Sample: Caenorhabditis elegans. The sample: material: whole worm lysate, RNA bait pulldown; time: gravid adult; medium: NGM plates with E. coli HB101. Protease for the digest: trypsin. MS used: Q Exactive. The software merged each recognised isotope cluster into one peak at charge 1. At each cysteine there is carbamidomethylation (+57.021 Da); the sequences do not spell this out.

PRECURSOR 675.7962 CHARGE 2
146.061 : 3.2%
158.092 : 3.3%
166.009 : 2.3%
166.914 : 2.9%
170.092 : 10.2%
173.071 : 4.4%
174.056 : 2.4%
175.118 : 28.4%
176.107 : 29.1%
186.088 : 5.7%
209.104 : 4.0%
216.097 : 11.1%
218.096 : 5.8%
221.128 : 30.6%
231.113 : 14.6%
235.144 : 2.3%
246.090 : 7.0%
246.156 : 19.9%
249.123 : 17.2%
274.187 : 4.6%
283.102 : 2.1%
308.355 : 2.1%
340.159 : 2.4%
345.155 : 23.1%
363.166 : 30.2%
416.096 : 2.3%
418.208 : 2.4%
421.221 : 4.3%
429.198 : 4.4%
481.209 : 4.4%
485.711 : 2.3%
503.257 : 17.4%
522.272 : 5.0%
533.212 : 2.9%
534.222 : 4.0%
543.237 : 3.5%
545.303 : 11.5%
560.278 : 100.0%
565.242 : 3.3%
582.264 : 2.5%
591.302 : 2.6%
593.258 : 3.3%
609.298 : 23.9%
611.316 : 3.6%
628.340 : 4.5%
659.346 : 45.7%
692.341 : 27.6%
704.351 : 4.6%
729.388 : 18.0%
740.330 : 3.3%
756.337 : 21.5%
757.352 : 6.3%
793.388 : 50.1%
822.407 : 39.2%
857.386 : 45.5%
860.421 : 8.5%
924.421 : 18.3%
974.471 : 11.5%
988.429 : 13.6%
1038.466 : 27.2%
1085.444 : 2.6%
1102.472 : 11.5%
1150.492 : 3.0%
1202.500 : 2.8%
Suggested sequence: FTNMTM(ox)STM(ox)VR (high)
PTMs: oxidation on M6 and oxidation on M9 | Calculated monoisotopic mass: 1349.5778 Da | Precursor mass error: +0.0 ppm | Explained intensity: 51% | Bonds covered: 9 of 10 | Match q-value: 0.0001 | Protein's organism: Caenorhabditis elegans
Fragment annotation: [(158.092, "y1-17"), (175.118, "y1"), (221.128, "a2"), (231.113, "b2-18"), (249.123, "b2"), (274.187, "y2"), (345.155, "b3-18"), (363.166, "b3"), (421.221, "y3"), (429.198, "y7^2"), (485.711, "y8-18^2"), (522.272, "y4"), (545.303, "y5-64"), (591.302, "y5-18"), (593.258, "y10-18^2"), (609.298, "y5"), (692.341, "y6-64"), (756.337, "y6"), (793.388, "y7-64"), (857.386, "y7"), (924.421, "y8-64"), (988.429, "y8"), (1038.466, "y9-64"), (1085.444, "y9-17"), (1102.472, "y9")]